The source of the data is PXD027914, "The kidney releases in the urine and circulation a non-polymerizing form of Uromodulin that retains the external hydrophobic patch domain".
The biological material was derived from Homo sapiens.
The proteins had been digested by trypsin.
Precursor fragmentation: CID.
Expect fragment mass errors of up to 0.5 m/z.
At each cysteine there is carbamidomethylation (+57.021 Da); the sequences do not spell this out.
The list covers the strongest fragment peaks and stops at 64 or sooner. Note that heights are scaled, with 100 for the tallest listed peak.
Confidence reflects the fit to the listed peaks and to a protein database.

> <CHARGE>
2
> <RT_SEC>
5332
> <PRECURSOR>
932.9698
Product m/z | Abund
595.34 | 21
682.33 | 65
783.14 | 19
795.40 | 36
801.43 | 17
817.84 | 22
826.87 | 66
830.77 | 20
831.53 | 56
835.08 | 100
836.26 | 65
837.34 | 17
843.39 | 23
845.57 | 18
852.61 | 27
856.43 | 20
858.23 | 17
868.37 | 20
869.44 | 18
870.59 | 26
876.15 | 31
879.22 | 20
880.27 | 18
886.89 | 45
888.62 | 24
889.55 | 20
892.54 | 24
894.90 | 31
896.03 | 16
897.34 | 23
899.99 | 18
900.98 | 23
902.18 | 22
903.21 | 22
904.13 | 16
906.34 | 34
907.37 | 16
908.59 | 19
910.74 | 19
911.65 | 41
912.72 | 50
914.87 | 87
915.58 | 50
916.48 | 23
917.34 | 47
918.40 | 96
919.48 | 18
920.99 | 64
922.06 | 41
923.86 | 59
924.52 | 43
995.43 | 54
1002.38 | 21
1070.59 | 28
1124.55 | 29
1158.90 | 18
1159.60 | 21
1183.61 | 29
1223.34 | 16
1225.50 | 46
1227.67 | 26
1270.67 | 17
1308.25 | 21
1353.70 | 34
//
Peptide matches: {"LVLGEGATEAEISMTSTR": "99%"}
Chemical formula: C77H133N21O30S | Precursor mass error: +0.1 ppm | Intensity explained: 24% | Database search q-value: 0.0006 | Taxon: Homo sapiens | Measured neutral mass: 1863.925 Da | Termini: one end was not made by the enzyme | Residues the ladder does not order: L1-V2, L3-E5, G6-A7, A10-E11, M14-R18
Explained peaks:
826.87: y16 2+
682.33: y6
923.86: p-H2O 2+
995.43: y9
1225.50: y11
795.40: y7
1353.70: y13
1183.61: b12
1124.55: y10
1070.59: b11
870.59: b9
595.34: y5
1270.67: b13